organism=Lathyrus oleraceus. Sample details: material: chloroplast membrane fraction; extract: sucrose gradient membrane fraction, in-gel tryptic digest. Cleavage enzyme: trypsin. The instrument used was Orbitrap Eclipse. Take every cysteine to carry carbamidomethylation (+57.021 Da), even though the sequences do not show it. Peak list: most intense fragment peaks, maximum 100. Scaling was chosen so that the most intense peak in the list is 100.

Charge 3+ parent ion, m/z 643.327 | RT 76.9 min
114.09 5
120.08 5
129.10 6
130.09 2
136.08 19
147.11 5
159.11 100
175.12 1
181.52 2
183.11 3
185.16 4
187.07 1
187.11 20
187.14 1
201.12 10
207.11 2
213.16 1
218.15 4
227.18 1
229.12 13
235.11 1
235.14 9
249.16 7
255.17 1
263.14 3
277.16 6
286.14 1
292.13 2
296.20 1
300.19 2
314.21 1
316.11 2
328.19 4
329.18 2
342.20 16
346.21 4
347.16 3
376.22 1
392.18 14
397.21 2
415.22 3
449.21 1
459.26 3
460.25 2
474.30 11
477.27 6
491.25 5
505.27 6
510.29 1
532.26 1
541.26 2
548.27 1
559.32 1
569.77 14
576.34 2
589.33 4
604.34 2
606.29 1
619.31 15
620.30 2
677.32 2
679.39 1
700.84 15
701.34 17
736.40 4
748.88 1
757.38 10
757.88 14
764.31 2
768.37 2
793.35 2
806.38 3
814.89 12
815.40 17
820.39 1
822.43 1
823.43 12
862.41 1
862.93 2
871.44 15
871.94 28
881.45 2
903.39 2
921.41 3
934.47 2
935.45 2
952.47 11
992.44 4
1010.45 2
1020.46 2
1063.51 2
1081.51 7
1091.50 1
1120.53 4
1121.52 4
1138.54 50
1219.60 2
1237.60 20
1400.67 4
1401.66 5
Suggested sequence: SVLDLYVGEESFDKQAK
Est. probability: 99%
Molecular formula: C86H134N20O30
Theoretical neutral mass: 1926.9575 Da
Intensity explained: 88%
Cleavages seen: 15 of 16
From protein: Chalcone isomerase domain-containing protein (KIW84_032202, A0A9D4XV48)
Residues: 252-268
Species: Pisum sativum
Peak assignments: y1 +K (147.11), y2 +A (218.15), y3 +Q (346.21), y4 +K (474.30), y5 +D (589.33), y6 +F (736.40), y7 +S (823.43), y8 +E (952.47), y9 +E (1081.51), y9++ (541.26), y10 +G (1138.54), y10++ (569.77), y11 +V (1237.60), y11++ (619.31), y12 +Y (1400.67), y12++ (700.84), y13++ +L (757.38), y14++ +D (814.89), y15++ +L (871.44), b2 +SV (187.11), b3 +L (300.19), b4 +D (415.22), y1-H2O (129.10), y1-NH3 (130.09), y2-NH3 (201.12), y3-NH3 (329.18), y8-H2O (934.47), y8-NH3 (935.45), y9-H2O (1063.51), y9-H2O++ (532.26), y10-H2O (1120.53), y10-NH3 (1121.52), y11-H2O (1219.60), y14-NH3++ (806.38), b4-H2O (397.21), b5-H2O (510.29), a2 (159.11), internal VL-CO (185.16), internal GE (187.07), internal SF-CO (207.11), internal VL (213.16), internal LD (229.12), internal SF (235.11), internal YV-CO (235.14), internal LY-CO (249.16), internal YV (263.14), internal LY (277.16), internal VGE (286.14), internal GEE (316.11), internal LDL (342.20), internal LYV (376.22), internal DLY (392.18), internal YVGE (449.21), internal DLYV (491.25), internal LDLY (505.27), imm(F) (120.08), imm(Y) (136.08), y12++ isotope (701.34), y13++ isotope (757.88), y14++ isotope (815.40), y15++ isotope (871.94), y12 isotope (1401.66)